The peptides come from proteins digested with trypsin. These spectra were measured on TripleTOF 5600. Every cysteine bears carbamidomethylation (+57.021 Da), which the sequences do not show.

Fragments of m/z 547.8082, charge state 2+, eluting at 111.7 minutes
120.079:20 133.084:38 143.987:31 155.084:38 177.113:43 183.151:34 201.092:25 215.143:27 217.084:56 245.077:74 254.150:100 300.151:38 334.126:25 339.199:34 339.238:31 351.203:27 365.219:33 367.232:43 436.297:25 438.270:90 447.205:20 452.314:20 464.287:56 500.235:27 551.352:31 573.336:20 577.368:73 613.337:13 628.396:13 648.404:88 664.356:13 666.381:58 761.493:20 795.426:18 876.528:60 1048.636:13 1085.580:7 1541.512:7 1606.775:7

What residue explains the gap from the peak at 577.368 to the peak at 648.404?
Here the gap is 71.036, a match for alanine (A) with its residue mass of 71.037.

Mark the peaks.
* 334.13 = y(3) +DEA
* 447.21 = y(4) +L
* 365.22 = b(4)
* 464.29 = b(5) +V
* 577.37 = b(6) +L
* 648.40 = b(7) +A
* 761.49 = b(8) +L
* 876.53 = b(9) +D
* 500.24 = y(5)-H2O
* 183.15 = a(2)
* 254.15 = internal PGV
* 367.23 = internal LPGV
* 438.27 = internal PGVLA
* 551.35 = internal PGVLAL

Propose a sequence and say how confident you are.
PLPGVLALDEA
Estimated confidence: high, 99%

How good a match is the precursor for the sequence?
The calculated m/z comes out at 547.8082, for an error of -0.1 ppm.

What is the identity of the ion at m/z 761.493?
m/z 761.493 is assigned as b(8), that is, the first 8 residues (PLPGVLAL), charge 1+.